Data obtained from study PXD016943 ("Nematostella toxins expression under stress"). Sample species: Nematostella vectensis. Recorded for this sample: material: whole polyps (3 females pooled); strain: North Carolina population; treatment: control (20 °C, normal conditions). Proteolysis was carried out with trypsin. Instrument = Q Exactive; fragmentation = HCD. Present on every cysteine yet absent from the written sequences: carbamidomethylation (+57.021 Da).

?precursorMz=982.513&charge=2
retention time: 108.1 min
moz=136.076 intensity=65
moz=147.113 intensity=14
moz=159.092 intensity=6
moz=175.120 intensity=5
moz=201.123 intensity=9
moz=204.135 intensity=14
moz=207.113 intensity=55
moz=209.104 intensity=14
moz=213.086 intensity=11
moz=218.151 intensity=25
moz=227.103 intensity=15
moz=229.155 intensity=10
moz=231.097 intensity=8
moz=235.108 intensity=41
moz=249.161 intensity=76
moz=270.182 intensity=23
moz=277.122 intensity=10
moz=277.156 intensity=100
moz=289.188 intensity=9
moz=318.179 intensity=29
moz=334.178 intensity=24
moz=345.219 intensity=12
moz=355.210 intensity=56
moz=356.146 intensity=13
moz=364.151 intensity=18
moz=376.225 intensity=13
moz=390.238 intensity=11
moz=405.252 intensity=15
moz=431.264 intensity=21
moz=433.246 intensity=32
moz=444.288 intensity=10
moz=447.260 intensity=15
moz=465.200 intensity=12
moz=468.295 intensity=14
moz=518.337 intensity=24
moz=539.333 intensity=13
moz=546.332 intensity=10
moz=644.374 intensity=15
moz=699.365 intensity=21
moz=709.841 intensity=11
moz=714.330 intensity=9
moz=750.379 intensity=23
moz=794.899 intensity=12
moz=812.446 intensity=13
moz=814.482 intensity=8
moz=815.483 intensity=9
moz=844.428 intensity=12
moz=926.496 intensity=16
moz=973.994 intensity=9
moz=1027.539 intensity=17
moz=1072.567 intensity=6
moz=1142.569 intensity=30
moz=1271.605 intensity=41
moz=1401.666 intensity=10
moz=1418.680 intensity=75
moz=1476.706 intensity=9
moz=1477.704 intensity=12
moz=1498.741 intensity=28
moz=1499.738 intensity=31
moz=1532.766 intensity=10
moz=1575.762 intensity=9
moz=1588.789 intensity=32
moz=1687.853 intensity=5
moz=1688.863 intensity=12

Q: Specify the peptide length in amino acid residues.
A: Number of residues: 17.

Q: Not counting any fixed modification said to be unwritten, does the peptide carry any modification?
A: No.

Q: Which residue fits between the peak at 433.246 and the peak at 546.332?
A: Between the peaks lies a gap of 113.086, matching leucine or isoleucine (L/I), for which the residue mass is 113.084.

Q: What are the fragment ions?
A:
mz,ion
136.08,imm. Y
147.11,y(1)
201.12,y(2)-NH3
209.10,int. HA
218.15,y(2)
249.16,a(2)
270.18,int. LVG
277.12,int. FE
277.16,b(2)
355.21,y(3)
376.23,b(3)
405.25,a(4)
433.25,b(4)
468.30,y(4)
518.34,a(5)
539.33,y(5)
546.33,b(5)
699.37,y(6)
709.84,y(12) 2+
794.90,y(14) 2+
812.45,y(7)
844.43,y(15) 2+
926.50,y(8)
973.99,precursor-NH3 2+
1027.54,y(9)
1142.57,y(10)
1271.61,y(11)
1401.67,y(12)-NH3
1418.68,y(12)
1588.79,y(14)
1687.85,y(15)

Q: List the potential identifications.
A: YLVGLFEDTNLCAIHAK
Match confidence: 99%